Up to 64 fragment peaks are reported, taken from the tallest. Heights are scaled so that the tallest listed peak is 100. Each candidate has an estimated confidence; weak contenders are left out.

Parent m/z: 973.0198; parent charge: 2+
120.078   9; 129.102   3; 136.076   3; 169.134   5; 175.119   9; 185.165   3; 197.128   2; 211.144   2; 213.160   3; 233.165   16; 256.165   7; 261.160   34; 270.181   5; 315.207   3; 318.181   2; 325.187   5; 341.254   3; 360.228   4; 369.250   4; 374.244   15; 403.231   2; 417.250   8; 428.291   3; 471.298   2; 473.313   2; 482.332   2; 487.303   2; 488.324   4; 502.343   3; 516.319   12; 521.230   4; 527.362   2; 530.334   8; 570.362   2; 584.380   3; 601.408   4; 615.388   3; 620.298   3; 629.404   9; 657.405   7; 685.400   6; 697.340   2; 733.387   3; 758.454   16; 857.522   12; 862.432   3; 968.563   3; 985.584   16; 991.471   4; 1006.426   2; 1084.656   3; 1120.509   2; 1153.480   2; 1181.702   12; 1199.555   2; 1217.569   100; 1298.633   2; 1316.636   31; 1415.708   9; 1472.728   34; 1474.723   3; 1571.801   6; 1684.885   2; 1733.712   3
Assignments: y1 = 175.119, y5 = 521.230, y6 = 620.298, y7 = 733.387, y8 = 862.432, y9 = 991.471, y10 = 1120.509, y11 = 1217.569, y12 = 1316.636, y13 = 1415.708, y14 = 1472.728, y15 = 1571.801, y16 = 1684.885, b2 = 261.160, b3 = 374.244, b4 = 473.313, b5 = 530.334, b6 = 629.404, y11-H2O = 1199.555, y12-H2O = 1298.633, a2 = 233.165, a5 = 502.343, a6 = 601.408, internal VP-CO = 169.134, internal LV-CO = 185.165, internal VP = 197.128, internal LV = 213.160, internal VGV = 256.165, internal LVG = 270.181, internal FLV = 360.228, internal LVGV = 369.250, internal FLVG = 417.250, internal PEEELV = 697.340, immonium F = 120.078
Top candidate: IFLVGVVPEEELVSSGDR
Confidence in the match: high, 99%
Mods: none
Theoretical neutral mass: 1944.0204 Da
Mass error: +2.4 ppm
Matched intensity: 71%
Cleavages seen: 13 of 17
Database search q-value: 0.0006
Protein's organism: Candidatus Methylomirabilis

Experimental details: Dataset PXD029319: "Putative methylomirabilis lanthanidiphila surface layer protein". The origin of the sample is Candidatus Methylomirabilis lanthanidiphila. Experimental condition: material: enriched S-layer patches from bioreactor enrichment culture; medium: nitrite mineral medium with methane; extract: S-layer enrichment (SDS boiling, ultracentrifugation). Proteolysis was carried out with trypsin. Data acquired on Q Exactive.